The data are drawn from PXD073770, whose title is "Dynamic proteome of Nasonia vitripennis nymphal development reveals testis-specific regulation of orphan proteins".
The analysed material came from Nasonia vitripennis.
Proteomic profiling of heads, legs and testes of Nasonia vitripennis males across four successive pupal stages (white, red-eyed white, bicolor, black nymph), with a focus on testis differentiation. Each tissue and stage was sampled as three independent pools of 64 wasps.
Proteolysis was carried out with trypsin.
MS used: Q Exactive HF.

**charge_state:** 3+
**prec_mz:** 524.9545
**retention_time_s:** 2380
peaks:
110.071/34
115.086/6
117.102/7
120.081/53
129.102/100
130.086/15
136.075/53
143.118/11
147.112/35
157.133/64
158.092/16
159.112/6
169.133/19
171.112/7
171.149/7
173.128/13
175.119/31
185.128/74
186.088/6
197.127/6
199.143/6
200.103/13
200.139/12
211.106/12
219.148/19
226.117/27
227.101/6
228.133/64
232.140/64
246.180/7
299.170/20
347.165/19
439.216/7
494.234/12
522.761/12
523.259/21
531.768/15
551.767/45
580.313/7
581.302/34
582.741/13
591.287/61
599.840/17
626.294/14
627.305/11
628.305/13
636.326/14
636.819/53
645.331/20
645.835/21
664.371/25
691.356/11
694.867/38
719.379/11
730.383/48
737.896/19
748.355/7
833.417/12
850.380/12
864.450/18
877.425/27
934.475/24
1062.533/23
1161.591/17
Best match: IAVQVQTNKPFN[Deamidated]GR
Confidence: 99%
Close rivals: nothing close
Theoretical neutral mass: 1571.8420 Da
Mass error: -0.2 ppm
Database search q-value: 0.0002
Neutral mass: 1571.842 Da
Fragment annotation: F immonium 120.081, internal-AV-CO 143.118, a_2 157.133, y_1-NH3 158.092, internal-AV 171.112, y_1 175.119, b_2 185.128, internal-VQ-CO 200.139, internal-VQ 228.133, y_2 232.140, internal-AVQ 299.170, y_3 347.165, y_4 494.234, y_9-H2O(2+) 522.761, y_9-NH3(2+) 523.259, y_9(2+) 531.768, y_10(2+) 581.302, y_5 591.287, y_11-H2O(2+) 636.326, y_11-NH3(2+) 636.819, y_11(2+) 645.331, y_11(2+)+i 645.835, b_13-NH3(2+) 691.356, y_12(2+) 694.867, y_6 719.379, y_13(2+) 730.383, y_7 833.417, y_8 934.475, y_9 1062.533, y_10 1161.591